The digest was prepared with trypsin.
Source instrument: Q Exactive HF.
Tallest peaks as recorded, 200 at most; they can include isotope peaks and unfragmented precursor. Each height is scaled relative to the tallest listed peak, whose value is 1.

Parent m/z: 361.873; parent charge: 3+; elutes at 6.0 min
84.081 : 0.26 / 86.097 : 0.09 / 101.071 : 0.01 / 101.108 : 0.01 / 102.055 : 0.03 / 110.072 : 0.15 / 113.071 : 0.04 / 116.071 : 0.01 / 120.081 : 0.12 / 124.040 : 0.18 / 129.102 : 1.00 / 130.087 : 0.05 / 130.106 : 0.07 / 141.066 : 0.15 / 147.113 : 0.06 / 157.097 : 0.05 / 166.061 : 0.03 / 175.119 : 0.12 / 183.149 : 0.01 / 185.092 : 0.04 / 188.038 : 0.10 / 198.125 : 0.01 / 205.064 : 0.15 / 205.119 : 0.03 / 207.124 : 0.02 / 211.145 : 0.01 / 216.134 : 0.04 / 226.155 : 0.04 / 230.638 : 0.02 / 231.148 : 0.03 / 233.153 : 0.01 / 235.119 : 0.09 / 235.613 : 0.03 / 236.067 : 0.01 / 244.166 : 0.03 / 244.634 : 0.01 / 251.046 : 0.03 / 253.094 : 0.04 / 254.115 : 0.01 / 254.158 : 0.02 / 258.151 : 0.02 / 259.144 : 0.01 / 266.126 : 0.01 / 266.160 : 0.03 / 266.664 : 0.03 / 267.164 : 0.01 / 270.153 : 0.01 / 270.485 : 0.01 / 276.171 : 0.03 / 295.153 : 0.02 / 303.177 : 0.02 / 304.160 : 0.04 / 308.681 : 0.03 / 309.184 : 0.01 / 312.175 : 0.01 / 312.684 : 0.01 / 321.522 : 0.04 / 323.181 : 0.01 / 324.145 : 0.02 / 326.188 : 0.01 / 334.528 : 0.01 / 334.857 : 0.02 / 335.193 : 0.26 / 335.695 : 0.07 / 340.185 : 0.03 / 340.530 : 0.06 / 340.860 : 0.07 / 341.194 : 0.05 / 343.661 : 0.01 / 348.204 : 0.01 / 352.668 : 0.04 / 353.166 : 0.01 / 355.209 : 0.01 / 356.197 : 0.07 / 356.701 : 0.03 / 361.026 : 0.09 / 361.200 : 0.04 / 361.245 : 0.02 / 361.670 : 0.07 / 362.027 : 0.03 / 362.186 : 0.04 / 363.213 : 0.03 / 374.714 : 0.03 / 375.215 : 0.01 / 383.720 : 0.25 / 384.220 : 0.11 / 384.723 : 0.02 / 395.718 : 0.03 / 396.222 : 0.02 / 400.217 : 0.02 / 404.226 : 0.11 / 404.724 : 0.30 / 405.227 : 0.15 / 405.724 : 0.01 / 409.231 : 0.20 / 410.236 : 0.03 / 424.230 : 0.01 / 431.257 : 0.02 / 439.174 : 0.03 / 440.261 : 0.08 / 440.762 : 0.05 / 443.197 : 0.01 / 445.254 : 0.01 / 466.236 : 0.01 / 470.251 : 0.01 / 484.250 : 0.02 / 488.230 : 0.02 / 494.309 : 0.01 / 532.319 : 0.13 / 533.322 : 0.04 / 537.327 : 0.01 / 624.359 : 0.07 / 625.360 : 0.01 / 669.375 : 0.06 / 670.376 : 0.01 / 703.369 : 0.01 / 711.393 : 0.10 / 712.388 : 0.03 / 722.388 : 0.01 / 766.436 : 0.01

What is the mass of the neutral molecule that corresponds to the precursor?
1082.597 Da, from (m/z − 1.00728) × 3.

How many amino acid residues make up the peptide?
Its length is 9 residues.

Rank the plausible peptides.
FKPSSKPHR
Confidence: very high, 99%

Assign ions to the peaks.
404.72 y7 2+ | 84.08 imm K-NH3 | 409.23 y3 | 110.07 imm H | 405.23 y7 2+ 13C | 120.08 imm F | 175.12 y1 | 711.39 y6 | 356.20 y6 2+ | 624.36 y5 | 410.24 y3 13C | 395.72 y7-H2O 2+ | 205.12 y3 2+ | 276.17 b2 | 363.21 internal-KPH | 356.70 y6 2+ 13C | 400.22 internal-KPSS | 396.22 y7-H2O 2+ 13C | 295.15 y2-NH3 | 537.33 y4 | 625.36 y5 13C | 101.11 imm K | 355.21 b3-H2O | 259.14 b2-NH3 | 312.18 y2 | 312.68 y5 2+ | 270.15 y7 3+
Looks chimeric with: GM(ox)IPHKTQR, charge 3, m/z 361.86; its peaks: 205.06 b2 | 303.18 y2 | 404.23 y3 | 532.32 y4 | 669.38 y5 | 766.44 y6